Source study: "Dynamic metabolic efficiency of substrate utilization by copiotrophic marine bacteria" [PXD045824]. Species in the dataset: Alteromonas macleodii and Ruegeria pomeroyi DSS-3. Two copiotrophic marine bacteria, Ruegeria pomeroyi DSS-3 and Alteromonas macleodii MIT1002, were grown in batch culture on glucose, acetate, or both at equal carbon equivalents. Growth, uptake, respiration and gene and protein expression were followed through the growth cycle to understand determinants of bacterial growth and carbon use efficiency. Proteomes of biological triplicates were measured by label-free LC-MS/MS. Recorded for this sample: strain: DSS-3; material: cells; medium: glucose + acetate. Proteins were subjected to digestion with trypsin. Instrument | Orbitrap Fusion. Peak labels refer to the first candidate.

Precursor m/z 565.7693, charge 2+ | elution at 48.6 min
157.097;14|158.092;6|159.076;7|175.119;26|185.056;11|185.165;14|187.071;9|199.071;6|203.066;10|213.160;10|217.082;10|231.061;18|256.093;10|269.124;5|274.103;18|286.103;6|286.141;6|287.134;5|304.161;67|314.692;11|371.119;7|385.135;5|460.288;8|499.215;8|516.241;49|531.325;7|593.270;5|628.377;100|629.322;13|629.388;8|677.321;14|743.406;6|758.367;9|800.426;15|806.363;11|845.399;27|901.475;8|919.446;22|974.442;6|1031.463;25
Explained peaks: 175.119 (y1+ +R), 304.161 (y2+ +E), 516.241 (y4+ +PD), 629.322 (y5+ +I), 758.367 (y6+ +E), 845.399 (y7+ +S), 974.442 (y8+ +E), 1031.463 (y9+ +G), 157.097 (b2+ +VG), 286.141 (b3+ +E), 158.092 (y1-NH3+), 287.134 (y2-NH3+), 499.215 (y4-NH3+), 159.076 (int GE-CO), 187.071 (int GE), 199.071 (int ES-H2O), 217.082 (int ES), 256.093 (int GES-H2O), 274.103 (int GES)
Top candidate: VGESEIPDER
Estimated confidence: 99%
PTMs: none
Matched intensity: 52%
Backbone bonds with an ion: 8 of 9
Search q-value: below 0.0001
Source protein: site-specific DNA-methyltransferase (adenine-specific) (hsdM, Q5LPW6)
Residues: 137-146
Species: Ruegeria pomeroyi
Looks chimeric with: DDTGDPATAIR (2+, m/z 566.27): 231.061 (b2+), 460.288 (y4+), 531.325 (y5+), 628.377 (y6+), 743.406 (y7+), 800.426 (y8+), 901.475 (y9+)